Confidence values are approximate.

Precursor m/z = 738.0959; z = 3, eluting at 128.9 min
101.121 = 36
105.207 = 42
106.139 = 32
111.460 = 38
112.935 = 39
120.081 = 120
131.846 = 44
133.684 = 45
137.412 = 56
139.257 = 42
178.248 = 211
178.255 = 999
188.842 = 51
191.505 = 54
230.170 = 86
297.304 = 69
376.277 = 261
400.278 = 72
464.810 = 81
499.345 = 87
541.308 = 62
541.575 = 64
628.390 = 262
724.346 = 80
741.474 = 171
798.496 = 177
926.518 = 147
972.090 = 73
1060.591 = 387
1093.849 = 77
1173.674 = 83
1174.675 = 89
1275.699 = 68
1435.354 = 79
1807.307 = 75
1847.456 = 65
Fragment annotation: 376.277 y1, 926.518 y7, 400.278 b2, 499.345 b3, 628.390 b4, 741.474 b5, 798.496 b6, 1060.591 b8, 1173.674 b9, 120.081 immonium F, 230.170 whole tag, 1174.675 b9 13C
Hits:
1. (+229.16)-GLVELGFDLISTGGTFK(+229.16) [confident]
Modified residues: a TMT 6/10/11-plex tag on the N-terminus and a TMT 6/10/11-plex tag on K17
Elemental formula: C97[13C]8H168N20[15N]2O29
Calculated mass: 2211.2557 Da
Precursor mass error: +4.6 ppm
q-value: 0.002
Source protein: Bifunctional purine biosynthesis protein PurH (purH, B8FP05)
Position in protein: 21-37
Taxon: Desulfitobacterium hafniense
Observed mass: 2211.266 Da
Order taken from the database: G1-L2, F7-D8, S11-F16

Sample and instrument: The material is from Desulfitobacterium hafniense DCB-2. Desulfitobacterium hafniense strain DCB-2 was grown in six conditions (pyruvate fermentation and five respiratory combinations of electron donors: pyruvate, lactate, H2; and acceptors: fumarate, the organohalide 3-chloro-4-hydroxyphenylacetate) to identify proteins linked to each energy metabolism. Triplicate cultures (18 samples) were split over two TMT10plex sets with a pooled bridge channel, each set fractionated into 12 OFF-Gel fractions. The peptides result from digestion with trypsin. Recorded with HCD fragmentation (instrument: Orbitrap Fusion Lumos).